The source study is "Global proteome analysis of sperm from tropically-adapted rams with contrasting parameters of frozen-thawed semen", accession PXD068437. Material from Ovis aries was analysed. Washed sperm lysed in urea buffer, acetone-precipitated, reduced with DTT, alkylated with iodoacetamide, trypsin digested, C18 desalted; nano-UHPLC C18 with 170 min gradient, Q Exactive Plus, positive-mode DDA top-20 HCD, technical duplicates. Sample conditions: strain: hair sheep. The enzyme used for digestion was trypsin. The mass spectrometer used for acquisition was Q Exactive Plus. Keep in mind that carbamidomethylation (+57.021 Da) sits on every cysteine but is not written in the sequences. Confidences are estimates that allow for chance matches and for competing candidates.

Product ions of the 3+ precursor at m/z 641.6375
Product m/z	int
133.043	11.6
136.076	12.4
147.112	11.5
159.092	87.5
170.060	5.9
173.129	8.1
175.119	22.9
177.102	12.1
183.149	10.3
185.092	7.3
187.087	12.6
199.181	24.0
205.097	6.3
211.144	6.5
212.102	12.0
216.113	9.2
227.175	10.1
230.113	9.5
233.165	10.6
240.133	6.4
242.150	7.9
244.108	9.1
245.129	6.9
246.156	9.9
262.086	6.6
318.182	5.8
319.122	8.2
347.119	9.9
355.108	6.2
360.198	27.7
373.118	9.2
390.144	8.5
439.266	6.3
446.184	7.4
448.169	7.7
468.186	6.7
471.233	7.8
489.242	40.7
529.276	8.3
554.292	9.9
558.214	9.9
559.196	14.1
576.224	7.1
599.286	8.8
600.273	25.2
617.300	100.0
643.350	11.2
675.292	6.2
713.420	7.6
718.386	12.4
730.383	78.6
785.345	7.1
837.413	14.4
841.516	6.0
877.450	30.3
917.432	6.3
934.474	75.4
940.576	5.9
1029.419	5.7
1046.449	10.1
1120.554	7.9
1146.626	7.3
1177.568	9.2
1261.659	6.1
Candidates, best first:
* QTCWVAGWGFLQENAR (99%)
Chemical formula: C86H123N25O24S
Calculated monoisotopic mass: 1921.8894 Da
Error: +0.7 ppm
Explained intensity: 74%
Bonds covered: 14 of 15
Neutral mass: 1921.891 Da
Peptide ends: one end was not made by the enzyme
Order not shown by the fragments: Q1-T2
Peak labels:
* 133.043 = imm. C(cam)
* 159.092 = imm. W
* 175.119 = y1
* 177.102 = int GF-28
* 205.097 = int GF
* 212.102 = b2-18
* 216.113 = int GW-28
* 230.113 = b2
* 242.150 = int LQ
* 244.108 = int GW
* 246.156 = y2
* 262.086 = int TC
* 318.182 = int GFL
* 319.122 = int CW-28
* 347.119 = int CW
* 360.198 = y3
* 373.118 = b3-17
* 390.144 = b3
* 446.184 = int CWV
* 471.233 = y4-18
* 489.242 = y4
* 558.214 = b4-18
* 559.196 = b4-17
* 576.224 = b4
* 599.286 = y5-18
* 600.273 = y5-17
* 617.300 = y5
* 675.292 = b5
* 730.383 = y6
* 785.345 = b7-18
* 877.450 = y7
* 934.474 = y8
* 1029.419 = b9-17
* 1046.449 = b9
* 1120.554 = y9
* 1177.568 = y10